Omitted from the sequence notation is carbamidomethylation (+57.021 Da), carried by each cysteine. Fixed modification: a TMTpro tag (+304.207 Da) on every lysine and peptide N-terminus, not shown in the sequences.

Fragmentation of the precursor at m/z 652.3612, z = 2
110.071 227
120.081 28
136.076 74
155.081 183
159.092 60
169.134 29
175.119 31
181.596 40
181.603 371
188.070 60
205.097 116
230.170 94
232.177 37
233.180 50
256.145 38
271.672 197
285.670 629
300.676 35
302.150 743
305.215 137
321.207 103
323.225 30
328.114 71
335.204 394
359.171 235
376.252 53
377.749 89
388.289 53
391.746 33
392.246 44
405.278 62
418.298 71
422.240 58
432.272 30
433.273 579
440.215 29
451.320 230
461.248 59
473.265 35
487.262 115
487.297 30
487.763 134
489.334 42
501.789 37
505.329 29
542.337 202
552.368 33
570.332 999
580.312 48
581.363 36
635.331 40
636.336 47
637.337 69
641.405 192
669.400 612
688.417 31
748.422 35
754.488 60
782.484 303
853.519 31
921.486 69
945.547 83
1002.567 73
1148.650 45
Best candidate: QHVIYGPW
How sure: 0.99
Lower-ranked matches: n/a
Modifications: only the fixed ones | Monoisotopic mass: 1302.7045 Da | Mass error: +2.5 ppm | Matched intensity: 57% | Bond coverage: 7 of 7 | Peptide ends: one end was not made by the enzyme | Residues whose order the peaks leave open: none
Labelled peaks:
110.071 227 Imm-H
120.081 28 n/a
136.076 74 Imm-Y
155.081 183 int. GP
159.092 60 Imm-W
169.134 29 n/a
175.119 31 n/a
181.596 40 n/a
181.603 371 n/a
188.070 60 n/a
205.097 116 y1
230.170 94 n/a
232.177 37 n/a
233.180 50 n/a
256.145 38 n/a
271.672 197 n/a
285.670 629 n/a
300.676 35 n/a
302.150 743 y2
305.215 137 cleaved tag
321.207 103 n/a
323.225 30 n/a
328.114 71 n/a
335.204 394 n/a
359.171 235 y3
376.252 53 n/a
377.749 89 n/a
388.289 53 n/a
391.746 33 b4^2+
392.246 44 n/a
405.278 62 a1
418.298 71 n/a
422.240 58 n/a
432.272 30 n/a
433.273 579 b1
440.215 29 n/a
451.320 230 n/a
461.248 59 n/a
473.265 35 n/a
487.262 115 n/a
487.297 30 n/a
487.763 134 n/a
489.334 42 n/a
501.789 37 b6^2+
505.329 29 n/a
542.337 202 a2
552.368 33 n/a
570.332 999 b2
580.312 48 n/a
581.363 36 n/a
635.331 40 n/a
636.336 47 n/a
637.337 69 n/a
641.405 192 a3
669.400 612 b3
688.417 31 n/a
748.422 35 n/a
754.488 60 a4
782.484 303 b4
853.519 31 n/a
921.486 69 n/a
945.547 83 b5
1002.567 73 b6
1148.650 45 n/a

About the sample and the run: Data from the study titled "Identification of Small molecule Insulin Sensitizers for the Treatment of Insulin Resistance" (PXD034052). The sample under study is from Mus musculus. Recorded for this sample: multiplex: pooled TMTpro-16plex channels of mixed experimental conditions. The protease here was trypsin. Spectra were recorded on Orbitrap Eclipse using HCD fragmentation.